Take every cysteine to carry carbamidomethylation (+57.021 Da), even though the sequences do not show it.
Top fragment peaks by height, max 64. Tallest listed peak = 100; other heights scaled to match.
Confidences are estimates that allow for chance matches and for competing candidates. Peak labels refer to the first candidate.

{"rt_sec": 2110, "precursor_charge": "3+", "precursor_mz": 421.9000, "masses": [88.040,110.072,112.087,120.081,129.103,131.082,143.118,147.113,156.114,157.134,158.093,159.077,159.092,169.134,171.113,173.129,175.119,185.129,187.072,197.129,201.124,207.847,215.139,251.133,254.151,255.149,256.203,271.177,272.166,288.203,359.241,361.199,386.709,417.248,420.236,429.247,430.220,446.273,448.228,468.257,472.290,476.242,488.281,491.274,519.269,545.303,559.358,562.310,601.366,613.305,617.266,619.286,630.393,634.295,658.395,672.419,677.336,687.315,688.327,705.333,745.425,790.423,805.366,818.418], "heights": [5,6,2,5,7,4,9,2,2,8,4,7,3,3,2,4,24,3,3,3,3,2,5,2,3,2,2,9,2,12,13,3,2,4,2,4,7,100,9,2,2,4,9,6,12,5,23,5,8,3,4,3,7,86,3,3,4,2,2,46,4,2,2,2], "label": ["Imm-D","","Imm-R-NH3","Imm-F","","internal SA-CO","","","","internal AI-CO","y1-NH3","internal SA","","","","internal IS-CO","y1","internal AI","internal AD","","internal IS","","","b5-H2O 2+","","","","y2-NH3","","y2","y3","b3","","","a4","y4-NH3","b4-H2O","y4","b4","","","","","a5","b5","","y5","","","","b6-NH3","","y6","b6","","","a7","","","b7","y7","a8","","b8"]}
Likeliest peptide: RGFSADAISALR (very strong, 99%)
Chemical formula: C54H90N18O17 | Error: +4.0 ppm | Bond coverage: 9 of 11 | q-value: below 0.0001 | Protein: Acyl-[acyl-carrier-protein]--UDP-N-acetylglucosamine O-acyltransferase (lpxA, A0AA88Z4A4) | Location: 201-212 | Observed mass: 1262.678 Da | Order not fixed by the main ion series: R1-F3

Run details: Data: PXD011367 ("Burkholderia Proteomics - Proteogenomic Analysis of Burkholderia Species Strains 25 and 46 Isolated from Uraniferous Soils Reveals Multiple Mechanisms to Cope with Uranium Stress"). Organism(s): Burkholderia sp. H5.7(2011). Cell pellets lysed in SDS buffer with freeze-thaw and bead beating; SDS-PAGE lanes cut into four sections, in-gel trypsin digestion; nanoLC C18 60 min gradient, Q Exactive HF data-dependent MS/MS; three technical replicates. Experimental condition: strain: SRS-46; genome: SAMN08567954; material: cells; treatment: untreated (no uranium); dose: 0 µM uranium; time: 1 day; medium: 4 M medium with 0.04% yeast extract. For digestion, trypsin was used.